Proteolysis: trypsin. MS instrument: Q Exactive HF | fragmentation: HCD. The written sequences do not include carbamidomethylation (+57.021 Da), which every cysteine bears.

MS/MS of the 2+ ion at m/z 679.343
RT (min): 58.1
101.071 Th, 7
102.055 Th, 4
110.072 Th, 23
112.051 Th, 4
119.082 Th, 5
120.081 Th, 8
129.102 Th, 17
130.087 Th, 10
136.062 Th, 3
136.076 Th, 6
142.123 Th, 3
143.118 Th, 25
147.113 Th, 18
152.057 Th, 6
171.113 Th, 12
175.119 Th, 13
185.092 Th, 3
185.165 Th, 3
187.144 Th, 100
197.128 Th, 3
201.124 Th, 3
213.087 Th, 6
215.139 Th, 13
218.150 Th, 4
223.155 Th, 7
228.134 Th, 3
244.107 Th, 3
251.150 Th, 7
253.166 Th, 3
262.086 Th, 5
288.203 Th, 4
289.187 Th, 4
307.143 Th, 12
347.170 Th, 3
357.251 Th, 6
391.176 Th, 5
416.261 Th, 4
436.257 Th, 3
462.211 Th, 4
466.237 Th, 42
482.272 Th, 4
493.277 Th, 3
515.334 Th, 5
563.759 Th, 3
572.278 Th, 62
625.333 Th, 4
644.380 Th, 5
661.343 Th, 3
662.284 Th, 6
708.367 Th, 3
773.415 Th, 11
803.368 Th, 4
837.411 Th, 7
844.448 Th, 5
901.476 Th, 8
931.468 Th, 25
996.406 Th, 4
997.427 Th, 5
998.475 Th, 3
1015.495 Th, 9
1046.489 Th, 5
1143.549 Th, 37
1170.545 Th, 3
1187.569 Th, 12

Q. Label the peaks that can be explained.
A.
* 187.144 = a2
* 572.278 = y9++
* 466.237 = y7++
* 1143.549 = y9
* 931.468 = y7
* 147.113 = y1
* 129.102 = y1-H2O
* 215.139 = b2
* 307.143 = y2
* 130.087 = y1-NH3
* 213.087 = internal PD
* 662.284 = y5
* 1046.489 = y8
* 102.055 = imm(E)
* 482.272 = internal PDIR
* 708.367 = internal PDIRPE
* 185.092 = internal PD-CO
* 563.759 = y9-NH3++
* 197.128 = b2-H2O

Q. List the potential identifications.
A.
  TIPDIRPEECK (99%)

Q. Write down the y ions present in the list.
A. y1, y2, y5, y7, y8 and y9.

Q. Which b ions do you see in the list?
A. b2.